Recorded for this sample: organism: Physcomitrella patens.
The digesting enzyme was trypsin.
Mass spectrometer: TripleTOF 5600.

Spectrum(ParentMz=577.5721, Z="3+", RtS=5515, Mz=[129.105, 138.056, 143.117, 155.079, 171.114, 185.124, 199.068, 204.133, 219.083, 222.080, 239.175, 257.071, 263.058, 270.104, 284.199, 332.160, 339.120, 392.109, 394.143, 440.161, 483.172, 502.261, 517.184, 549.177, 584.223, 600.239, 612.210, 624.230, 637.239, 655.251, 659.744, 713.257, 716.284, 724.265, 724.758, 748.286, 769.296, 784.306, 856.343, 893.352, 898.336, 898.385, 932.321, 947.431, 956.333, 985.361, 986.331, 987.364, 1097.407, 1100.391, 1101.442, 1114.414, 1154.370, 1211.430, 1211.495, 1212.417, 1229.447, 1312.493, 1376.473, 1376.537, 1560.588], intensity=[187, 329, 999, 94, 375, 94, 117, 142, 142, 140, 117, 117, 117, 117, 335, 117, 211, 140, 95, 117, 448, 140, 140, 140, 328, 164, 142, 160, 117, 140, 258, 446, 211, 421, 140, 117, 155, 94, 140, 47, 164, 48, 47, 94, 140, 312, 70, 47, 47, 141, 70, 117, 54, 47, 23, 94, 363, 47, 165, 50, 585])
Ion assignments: {"y2 +GK": 204.133, "y3 +C(+305.07)": 612.210, "y4 +T": 713.257, "y5 +A": 784.306, "y6 +N": 898.336, "y7 +S": 985.361, "y8 +E": 1114.414, "y9 +D": 1229.447, "y10 +M(+15.99)": 1376.473, "y11(2+) +A": 724.265, "y11(3+)": 483.172, "y12 +L": 1560.588, "b2 +GI": 171.114, "b3 +L": 284.199, "b5 +AM(+15.99)": 502.261, "b9": 947.431, "y8-NH3": 1097.407, "y9-H2O": 1211.430, "y9-NH3": 1212.417, "a2": 143.117, "int(LAM(+15.99))": 332.160, "int(M(+15.99)DE)": 392.109}
Best candidate: GILAM(+15.99)DESNATC(+305.07)GK
Estimated probability: 0.90
Calculated monoisotopic mass: 1729.6957 Da; Error: -0.7 ppm; Intensity explained: 54%; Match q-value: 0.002; Order taken from the database: G1-I2, G13-K14